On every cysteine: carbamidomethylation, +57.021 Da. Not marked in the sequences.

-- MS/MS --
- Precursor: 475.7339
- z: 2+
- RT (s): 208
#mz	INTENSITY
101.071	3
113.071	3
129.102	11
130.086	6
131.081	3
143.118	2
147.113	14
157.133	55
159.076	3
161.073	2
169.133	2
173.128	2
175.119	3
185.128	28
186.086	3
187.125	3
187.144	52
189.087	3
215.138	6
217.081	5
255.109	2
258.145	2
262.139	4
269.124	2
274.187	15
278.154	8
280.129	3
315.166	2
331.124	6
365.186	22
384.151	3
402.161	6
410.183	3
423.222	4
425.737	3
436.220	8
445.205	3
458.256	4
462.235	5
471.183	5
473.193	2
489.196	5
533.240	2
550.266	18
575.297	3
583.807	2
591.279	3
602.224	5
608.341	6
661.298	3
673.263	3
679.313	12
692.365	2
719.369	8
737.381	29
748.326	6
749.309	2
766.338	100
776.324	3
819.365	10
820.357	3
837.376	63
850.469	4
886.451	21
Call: LASENASMK 0.99
Backbone bonds with an ion: 8 of 8
Order not fixed by the main ion series: none
Identified fragments: 129.102 (y1-18) | 130.086 (y1-17) | 131.081 (int. AS-28) | 147.113 (y1) | 157.133 (a2) | 159.076 (int. AS) | 185.128 (b2) | 186.086 (int. NA) | 189.087 (int. SE-28) | 217.081 (int. SE) | 278.154 (y2) | 331.124 (int. SEN) | 365.186 (y3) | 402.161 (int. ASEN) | 410.183 (y8-18(2+)) | 436.220 (y4) | 533.240 (y5-17) | 550.266 (y5) | 661.298 (y6-18) | 679.313 (y6) | 748.326 (y7-18) | 749.309 (y7-17) | 766.338 (y7) | 819.365 (y8-18) | 820.357 (y8-17) | 837.376 (y8)

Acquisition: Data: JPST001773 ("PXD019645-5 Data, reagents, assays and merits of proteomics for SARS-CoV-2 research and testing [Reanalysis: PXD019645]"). The proteins were cleaved with trypsin. Data acquired on Orbitrap Fusion Lumos.